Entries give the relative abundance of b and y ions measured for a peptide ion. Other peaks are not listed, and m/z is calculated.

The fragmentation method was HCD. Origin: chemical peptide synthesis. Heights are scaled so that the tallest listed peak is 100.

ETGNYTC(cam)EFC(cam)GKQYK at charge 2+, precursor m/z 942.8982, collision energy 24
  147.113 11.6 y1
  310.176 53.1 y2
  402.162 9.6 b4
  438.235 16.0 y3
  565.225 16.7 b5
  566.330 12.8 y4
  623.351 35.7 y5
  742.321 18.8 y11^2+
  783.382 32.1 y6
  799.342 13.1 y12^2+
  827.853 87.6 y13^2+
  878.377 51.7 y14^2+
  930.450 43.2 y7
  1059.493 13.1 y8
  1219.523 57.3 y9
  1320.571 100.0 y10

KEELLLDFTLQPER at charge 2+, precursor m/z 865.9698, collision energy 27
  175.119 12.5 y1
  258.145 13.0 b2
  387.187 12.5 b3
  401.214 61.5 y3
  500.271 24.4 b4
  529.273 24.6 y4
  613.356 45.7 b5
  642.357 18.1 y5
  726.440 38.5 b6
  743.405 24.6 y6
  841.467 33.7 b7
  890.473 61.3 y7
  988.535 11.1 b8
  1005.500 90.5 y8
  1089.583 8.6 b9
  1118.584 100.0 y9
  1202.667 11.5 b10
  1231.668 58.3 y10
  1330.725 29.1 b11
  1344.752 21.2 y11
  1473.795 26.8 y12
  1556.821 3.5 b13
  1602.837 20.8 y13

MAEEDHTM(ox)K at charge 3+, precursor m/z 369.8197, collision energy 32
  147.113 100.0 y1
  203.085 16.9 b2
  294.148 21.4 y2
  324.145 19.3 y5^2+
  395.196 40.4 y3
  453.187 6.9 y7^2+
  488.706 12.3 y8^2+
  532.255 25.0 y4
  576.197 18.6 b5
  776.324 43.8 y6

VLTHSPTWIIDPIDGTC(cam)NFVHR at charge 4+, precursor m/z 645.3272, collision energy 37
  175.119 53.5 y1
  206.127 1.3 y3^2+
  213.160 6.4 b2
  312.178 56.6 y2
  411.246 34.5 y3
  416.698 5.7 y6^2+
  451.266 14.1 b4
  461.743 9.7 b8^2+
  467.222 10.7 y7^2+
  495.732 12.3 y8^2+
  518.285 2.0 b9^2+
  538.298 57.8 b5
  553.246 28.6 y9^2+
  558.315 20.4 y4
  609.788 15.1 y10^2+
  635.351 4.7 b6
  658.314 91.8 y11^2+
  672.358 22.0 y5
  715.828 13.4 y12^2+
  736.399 33.1 b7
  737.409 12.8 b13^2+
  772.370 3.9 y13^2+
  789.383 2.6 y20^3+
  832.388 30.9 y6
  922.478 53.3 b8
  933.436 12.9 y7
  990.457 62.5 y8
  1035.562 17.6 b9
  1105.484 100.0 y9
  1218.568 15.0 y10
  1263.673 2.0 b11
  1315.621 12.3 y11
  1430.648 2.1 y12

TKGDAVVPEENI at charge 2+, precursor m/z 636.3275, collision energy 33
  132.102 9.0 y1
  230.150 9.6 b2
  246.145 16.2 y2
  287.171 1.0 b3
  375.187 5.7 y3
  402.198 7.8 b4
  473.235 7.9 b5
  572.304 42.7 b6
  601.283 57.6 y5
  671.372 100.0 b7
  700.351 9.5 y6
  768.425 2.0 b8
  897.468 10.8 b9
  1026.510 13.3 b10
  1140.553 6.0 b11

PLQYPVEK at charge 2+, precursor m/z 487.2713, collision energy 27
  147.113 30.9 y1
  211.144 58.6 b2
  276.155 16.0 y2
  339.203 32.3 b3
  375.224 3.8 y3
  438.745 6.6 y7^2+
  472.277 41.0 y4
  502.266 15.6 b4
  599.319 5.7 b5
  635.340 52.7 y5
  698.387 8.4 b6
  763.398 100.0 y6
  827.430 9.9 b7
  876.483 52.1 y7

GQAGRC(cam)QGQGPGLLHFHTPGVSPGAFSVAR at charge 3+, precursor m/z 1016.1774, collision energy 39
  175.119 28.4 y1
  186.087 9.5 b2
  246.156 3.6 y2
  432.257 4.5 y4
  470.247 7.1 b5
  577.760 7.1 b12^2+
  630.278 5.3 b6
  634.302 5.8 b13^2+
  758.336 4.3 b7
  759.373 23.3 b15^2+
  804.436 18.5 y8
  891.468 14.8 y9
  943.416 15.6 b9
  990.537 4.9 y10
  1000.438 9.9 b10
  1047.558 10.9 y11
  1144.611 100.0 y12
  1154.512 9.3 b12
  1245.659 15.0 y13
  1267.596 12.5 b13
  1380.680 25.1 b14
  1382.718 22.0 y14
  1517.739 6.1 b15
  1529.786 4.8 y15

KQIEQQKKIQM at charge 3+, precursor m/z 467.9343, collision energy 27
  150.058 39.7 y1
  257.161 5.6 b2
  278.117 8.9 y2
  314.177 6.1 b5^2+
  370.245 10.0 b3
  452.258 9.0 y7^2+
  499.287 19.6 b4
  506.301 11.8 b8^2+
  516.779 11.6 y8^2+
  519.296 14.0 y4
  562.843 28.6 b9^2+
  573.321 61.8 y9^2+
  626.872 35.6 b10^2+
  637.350 100.0 y10^2+
  647.391 18.9 y5
  775.449 9.2 y6
  883.500 12.7 b7

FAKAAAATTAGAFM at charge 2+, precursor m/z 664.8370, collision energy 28
  150.058 21.5 y1
  219.113 10.7 b2
  297.127 100.0 y2
  347.208 1.7 b3
  366.706 1.1 b8^2+
  368.164 2.4 y3
  417.229 7.3 b9^2+
  418.245 4.6 b4
  425.185 4.6 y4
  452.748 10.6 b10^2+
  481.259 57.1 b11^2+
  489.282 11.0 b5
  496.222 4.7 y5
  516.777 14.5 b12^2+
  560.319 11.8 b6
  590.311 3.7 b13^2+
  597.270 4.0 y6
  631.356 15.6 b7
  698.318 3.9 y7
  732.404 10.7 b8
  769.355 1.1 y8
  833.452 7.6 b9
  904.489 9.5 b10
  961.510 21.8 b11
  1032.547 65.3 b12
  1110.561 1.8 y12
  1179.616 5.8 b13

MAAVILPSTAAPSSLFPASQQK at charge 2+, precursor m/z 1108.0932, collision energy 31
  274.122 43.6 b3
  373.190 50.0 b4
  486.274 50.0 b5
  490.262 5.1 y4
  599.359 14.8 b6
  658.352 84.3 y6
  805.420 29.5 y7
  808.918 7.9 y16^2+
  1005.536 5.5 y9
  1189.621 77.4 y11
  1260.658 23.3 y12
  1331.695 8.5 y13
  1616.828 100.0 y16
  1729.912 15.7 y17

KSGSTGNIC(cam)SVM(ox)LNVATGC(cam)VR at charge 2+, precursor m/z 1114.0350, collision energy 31
  175.119 48.5 y1
  274.187 7.8 y2
  360.188 8.4 b4
  434.218 11.7 y3
  461.235 14.4 b5
  491.239 34.5 y4
  518.257 14.6 b6
  592.287 52.8 y5
  632.300 43.2 b7
  663.324 100.0 y6
  745.384 64.6 b8
  762.393 45.6 y7
  876.436 75.6 y8
  905.415 28.5 b9
  989.520 63.2 y9
  992.447 10.6 b10
  1006.472 11.7 y19^2+
  1049.988 17.9 y20^2+
  1091.515 36.7 b11
  1136.555 56.8 y10
  1235.624 16.0 y11
  1238.550 10.9 b12
  1322.656 43.7 y12
  1465.677 12.0 b14
  1482.686 91.6 y13
  1564.746 9.3 b15
  1595.770 23.7 y14
  1709.813 14.2 y15
  1766.835 21.7 y16
  1867.882 7.8 y17

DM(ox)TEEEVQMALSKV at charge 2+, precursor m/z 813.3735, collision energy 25
  118.086 4.9 y1
  246.181 45.9 y2
  263.070 91.0 b2
  333.213 100.0 y3
  364.117 40.8 b3
  446.297 78.1 y4
  493.160 33.0 b4
  517.334 65.6 y5
  622.202 21.5 b5
  648.375 53.9 y6
  682.342 5.1 y12^2+
  751.245 30.6 b6
  776.433 72.2 y7
  850.313 38.1 b7
  875.502 37.2 y8
  978.372 18.7 b8
  1004.544 44.2 y9
  1109.413 21.6 b9
  1133.587 71.6 y10
  1180.450 38.1 b10
  1262.630 34.1 y11
  1293.534 21.3 b11
  1363.677 61.9 y12
  1380.566 9.0 b12